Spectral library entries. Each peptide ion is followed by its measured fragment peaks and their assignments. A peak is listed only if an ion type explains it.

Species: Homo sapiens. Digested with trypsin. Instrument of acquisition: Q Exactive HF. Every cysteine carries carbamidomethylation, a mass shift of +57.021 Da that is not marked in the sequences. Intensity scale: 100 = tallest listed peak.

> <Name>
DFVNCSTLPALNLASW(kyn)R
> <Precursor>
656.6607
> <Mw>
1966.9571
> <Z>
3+
112.087: 3 = imm(R-NH3); 120.081: 44 = imm(F); 133.044: 4 = imm(C(cam)); 141.103: 21 = internal PA-CO
159.092: 4 = imm(W); 169.098: 35 = internal PA; 175.119: 23 = y1; 197.129: 5 = internal TL-H2O
214.119: 5 = internal VN; 215.140: 5 = internal TL; 228.135: 14 = internal LN; 235.108: 85 = a2
263.103: 57 = b2; 275.082: 18 = internal NC; 282.182: 15 = internal LPA; 299.172: 5 = internal ALN
348.167: 10 = y2-NH3; 362.171: 5 = b3; 365.195: 5 = y2; 396.226: 17 = internal PALN
452.226: 37 = y3; 476.215: 4 = b4; 506.237: 4 = y4-NH3; 507.775: 5 = y9-NH3++
509.310: 5 = internal PALNL; 516.286: 12 = y9++; 523.263: 100 = y4; 636.245: 10 = b5
636.347: 36 = y5; 733.367: 11 = y6-NH3; 750.391: 83 = y6; 806.317: 10 = b7-H2O
846.449: 5 = y7-NH3; 863.471: 29 = y7; 919.403: 5 = b8-H2O; 920.392: 4 = b8-NH3
934.512: 26 = y8; 937.410: 4 = b8; 1014.540: 19 = y9-NH3; 1031.565: 88 = y9
Certainty: 0.90

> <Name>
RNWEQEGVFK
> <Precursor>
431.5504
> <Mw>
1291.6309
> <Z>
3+
112.087: 9 = imm(R-NH3); 120.081: 83 = imm(F); 129.102: 84 = y1-H2O; 130.086: 39 = y1-NH3
147.113: 56 = y1; 159.092: 41 = imm(W); 187.072: 12 = internal EG; 220.606: 10 = b3-NH3++
243.157: 10 = a2; 254.125: 18 = b2-NH3; 271.151: 66 = b2; 276.171: 12 = y2-H2O
277.155: 7 = y2-NH3; 286.140: 10 = internal EGV; 294.181: 100 = y2; 429.238: 58 = a3
450.271: 49 = y4; 457.233: 58 = b3; 558.278: 27 = a4; 561.303: 13 = y5-H2O
579.314: 24 = y5; 586.273: 63 = b4; 689.361: 9 = y6-H2O; 690.347: 29 = y6-NH3
707.374: 15 = y6; 714.330: 17 = b5
Certainty: 0.99